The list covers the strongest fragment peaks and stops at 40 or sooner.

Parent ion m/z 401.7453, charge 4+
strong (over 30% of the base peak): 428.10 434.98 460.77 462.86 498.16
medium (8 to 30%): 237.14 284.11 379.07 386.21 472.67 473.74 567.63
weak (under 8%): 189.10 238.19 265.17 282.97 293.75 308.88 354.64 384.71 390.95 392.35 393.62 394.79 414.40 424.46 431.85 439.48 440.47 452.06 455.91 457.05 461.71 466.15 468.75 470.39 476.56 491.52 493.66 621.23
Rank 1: TSIPAPIPPKLEGKR - 90%
Molecular formula: C73H126N20O20
Theoretical neutral mass: 1602.9457 Da
Precursor error: +4.0 ppm
Cleavages seen: 5 of 14
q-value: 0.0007
Protein: Dihydrolipoamide acetyltransferase (pdhC, Q4A7L7)
Protein positions: 63-77
Species: Mesomycoplasma hyopneumoniae
Measured neutral mass: 1602.952 Da
Order not fixed by the main ion series: T1-S2, P4-A5, P6-I7, P9-R15
Ions assigned:
b2: 189.10
b3-H2O or b6++: 284.11
y10+++: 379.07
y7++: 414.40
y12+++: 434.98
y8++: 462.86
b5: 470.39
y13+++: 472.67
y10++ or b6: 567.63

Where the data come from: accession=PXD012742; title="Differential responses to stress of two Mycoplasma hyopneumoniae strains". Organisms in this study: Mesomycoplasma hyopneumoniae J and Mesomycoplasma hyopneumoniae 7448. Protein extracts TCA-acetone precipitated, urea solubilised, reduced, alkylated, trypsin digested, HLB desalted; nanoLC on PepMap C18 with Orbitrap Elite data-dependent top-15 MS/MS, two technical replicates per biological replicate. Recorded for this sample: strain: 7448; treatment: control (no stress). Protease: trypsin. The instrument in this experiment was LTQ Orbitrap Elite; ions were fragmented by CID. Fragments were measured at unit resolution, so match them within 0.5 m/z.